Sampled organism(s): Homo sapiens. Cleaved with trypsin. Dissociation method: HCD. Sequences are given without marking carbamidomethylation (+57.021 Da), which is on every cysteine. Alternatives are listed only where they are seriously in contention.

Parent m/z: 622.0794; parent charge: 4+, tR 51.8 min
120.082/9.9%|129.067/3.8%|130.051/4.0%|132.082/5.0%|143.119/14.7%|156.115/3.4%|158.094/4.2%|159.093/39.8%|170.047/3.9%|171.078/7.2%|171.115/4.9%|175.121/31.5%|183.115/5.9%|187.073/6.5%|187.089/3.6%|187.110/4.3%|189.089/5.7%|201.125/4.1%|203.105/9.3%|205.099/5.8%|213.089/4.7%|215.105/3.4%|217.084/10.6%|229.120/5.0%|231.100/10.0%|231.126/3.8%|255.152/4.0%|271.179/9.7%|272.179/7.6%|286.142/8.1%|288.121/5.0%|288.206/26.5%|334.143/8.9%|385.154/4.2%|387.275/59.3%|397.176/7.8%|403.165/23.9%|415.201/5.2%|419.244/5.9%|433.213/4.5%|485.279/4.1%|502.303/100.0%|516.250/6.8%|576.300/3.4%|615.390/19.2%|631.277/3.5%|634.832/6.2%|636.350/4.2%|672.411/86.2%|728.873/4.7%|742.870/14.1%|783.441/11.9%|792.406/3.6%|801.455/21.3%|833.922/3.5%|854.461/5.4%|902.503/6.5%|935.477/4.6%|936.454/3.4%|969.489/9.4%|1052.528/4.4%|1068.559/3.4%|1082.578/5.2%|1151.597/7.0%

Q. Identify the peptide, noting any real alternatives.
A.
  TDWLDGKHVVFGEVTEGLDVLR, probability 99%

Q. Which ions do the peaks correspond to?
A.
* 175.121 = y1
* 288.206 = y2
* 387.275 = y3
* 502.303 = y4
* 615.390 = y5
* 672.411 = y6
* 801.455 = y7
* 902.503 = y8
* 217.084 = b2
* 403.165 = b3
* 516.250 = b4
* 631.277 = b5
* 1052.528 = b9
* 1151.597 = b10
* 576.300 = b10++
* 742.870 = b13++
* 792.406 = b14++
* 158.094 = y1-NH3
* 271.179 = y2-NH3
* 485.279 = y4-NH3
* 783.441 = y7-H2O
* 385.154 = b3-H2O
* 833.922 = b15-H2O++
* 189.089 = a2
* 143.119 = int GL-CO
* 171.115 = int GL
* 183.115 = int VT-H2O
* 187.073 = int GE
* 187.110 = int DV-CO
* 201.125 = int VT
* 203.105 = int TE-CO
* 205.099 = int FG
* 213.089 = int TE-H2O
* 215.105 = int DV
* 229.120 = int LD
* 231.100 = int TE
* 286.142 = int LDG
* 288.121 = int TEG
* 334.143 = int FGE
* 415.201 = int DWL
* 433.213 = int VFGE
* 120.082 = imm F
* 159.093 = imm W

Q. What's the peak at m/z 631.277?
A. It is b5 at m/z 631.277: the first 5 residues (TDWLD), charge 1+.

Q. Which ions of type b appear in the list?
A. b2, b3, b4, b5, b9, b10, b13 and b14.